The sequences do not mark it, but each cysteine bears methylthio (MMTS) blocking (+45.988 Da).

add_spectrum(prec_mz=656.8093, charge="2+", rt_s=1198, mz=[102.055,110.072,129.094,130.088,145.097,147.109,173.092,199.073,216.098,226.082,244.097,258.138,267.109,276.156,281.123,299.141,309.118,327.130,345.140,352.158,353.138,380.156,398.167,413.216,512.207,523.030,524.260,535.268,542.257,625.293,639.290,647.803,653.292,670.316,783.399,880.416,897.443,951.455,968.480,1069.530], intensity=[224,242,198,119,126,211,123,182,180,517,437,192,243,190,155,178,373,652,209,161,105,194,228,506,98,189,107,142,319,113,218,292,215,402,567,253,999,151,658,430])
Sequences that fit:
1. ENTANLQEHEK (confidence 99%)
Formula: C53H85N17O22 | Cleavages seen: 8 of 10 | Precursor neutral mass: 1311.604 Da | Residues whose order the peaks leave open: E1-N2, E10-K11
Fragment assignments: y2 = 276.156 | y3 = 413.216 | y4 = 542.257 | y5 = 670.316 | y6 = 783.399 | y7 = 897.443 | y8 = 968.480 | y9 = 1069.530 | y9(2+) = 535.268 | b3 = 345.140 | y1-17 = 130.088 | y5-17 = 653.292 | y7-17 = 880.416 | y8-17 = 951.455 | b2-18 = 226.082 | b3-18 = 327.130 | b4-18 = 398.167 | b5-18 = 512.207 | b6-18 = 625.293 | a1 = 102.055 | a2 = 216.098 | precursor-18(2+) = 647.803 | int. TA-28 = 145.097 | int. TA = 173.092 | int. EH = 267.109 | immonium H = 110.072

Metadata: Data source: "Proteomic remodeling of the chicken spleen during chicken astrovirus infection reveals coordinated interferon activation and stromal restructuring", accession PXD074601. Source organism: Gallus gallus. Recorded for this sample: strain: specific-pathogen-free White Leghorn; material: spleen; time: 4 days post-infection. Protease for the digest: trypsin. The experiment used Q Exactive as its mass spectrometer.